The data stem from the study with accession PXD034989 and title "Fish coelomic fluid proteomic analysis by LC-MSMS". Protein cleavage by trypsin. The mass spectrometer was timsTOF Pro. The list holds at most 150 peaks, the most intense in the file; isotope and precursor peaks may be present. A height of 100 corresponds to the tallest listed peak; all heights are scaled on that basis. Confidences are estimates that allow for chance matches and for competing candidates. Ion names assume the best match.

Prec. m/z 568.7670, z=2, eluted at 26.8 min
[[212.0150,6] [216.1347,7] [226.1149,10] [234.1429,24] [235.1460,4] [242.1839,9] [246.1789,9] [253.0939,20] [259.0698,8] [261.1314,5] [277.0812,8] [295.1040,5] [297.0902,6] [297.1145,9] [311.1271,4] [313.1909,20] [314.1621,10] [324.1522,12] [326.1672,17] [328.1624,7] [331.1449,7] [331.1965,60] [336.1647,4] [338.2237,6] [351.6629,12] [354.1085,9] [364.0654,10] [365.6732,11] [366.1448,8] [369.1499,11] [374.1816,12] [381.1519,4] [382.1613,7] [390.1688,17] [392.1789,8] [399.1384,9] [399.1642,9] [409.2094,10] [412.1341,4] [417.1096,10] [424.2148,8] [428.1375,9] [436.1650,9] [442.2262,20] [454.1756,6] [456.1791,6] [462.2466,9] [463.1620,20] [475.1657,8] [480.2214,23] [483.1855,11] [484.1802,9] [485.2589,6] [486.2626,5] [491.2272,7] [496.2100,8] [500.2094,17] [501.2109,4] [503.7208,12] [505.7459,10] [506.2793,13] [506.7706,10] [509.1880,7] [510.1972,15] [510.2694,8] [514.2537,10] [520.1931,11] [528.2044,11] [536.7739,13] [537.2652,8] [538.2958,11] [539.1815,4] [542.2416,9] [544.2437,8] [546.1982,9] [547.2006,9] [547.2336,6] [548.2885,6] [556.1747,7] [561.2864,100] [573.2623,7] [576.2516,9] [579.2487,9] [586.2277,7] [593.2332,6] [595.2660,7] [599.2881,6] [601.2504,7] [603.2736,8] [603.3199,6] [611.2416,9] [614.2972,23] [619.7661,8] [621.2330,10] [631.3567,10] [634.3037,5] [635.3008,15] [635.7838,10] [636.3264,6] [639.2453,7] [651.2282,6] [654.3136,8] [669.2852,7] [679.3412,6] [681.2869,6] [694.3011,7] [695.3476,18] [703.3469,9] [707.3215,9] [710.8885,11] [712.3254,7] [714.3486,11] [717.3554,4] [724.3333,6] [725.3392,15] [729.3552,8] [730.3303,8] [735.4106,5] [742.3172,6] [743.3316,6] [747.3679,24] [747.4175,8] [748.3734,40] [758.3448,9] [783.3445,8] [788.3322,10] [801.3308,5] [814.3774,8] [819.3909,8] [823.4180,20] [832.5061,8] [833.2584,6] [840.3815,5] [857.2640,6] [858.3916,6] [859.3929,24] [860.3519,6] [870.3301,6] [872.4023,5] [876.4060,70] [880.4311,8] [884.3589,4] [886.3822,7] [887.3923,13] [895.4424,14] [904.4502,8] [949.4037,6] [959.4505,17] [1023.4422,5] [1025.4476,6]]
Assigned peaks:
234.1429	y2 +SK
331.1965	y3 +P
561.2864	y5 +TE
747.3679	y6 +W
374.1816	y6++
876.4060	y7 +E
1023.4422	y8 +M(+15.99)
390.1688	b3 +LM(+15.99)E
576.2516	b4 +W
216.1347	y2-H2O
313.1909	y3-H2O
442.2262	y4-H2O
729.3552	y6-H2O
730.3303	y6-NH3
365.6732	y6-NH3++
858.3916	y7-H2O
859.3929	y7-NH3
959.4505	y8-CH4SO
503.7208	y8-NH3++
326.1672	b3-CH4SO
788.3322	b6-H2O
463.1620	internal M(+15.99)EW
235.1460	y2 iso1
Proposed peptides:
1. LM(+15.99)EWTEPSK (secure, 99%)
Chemical formula: C50H77N11O17S | Monoisotopic mass: 1135.5220 Da | Precursor error: -2.2 ppm | Intensity explained: 31%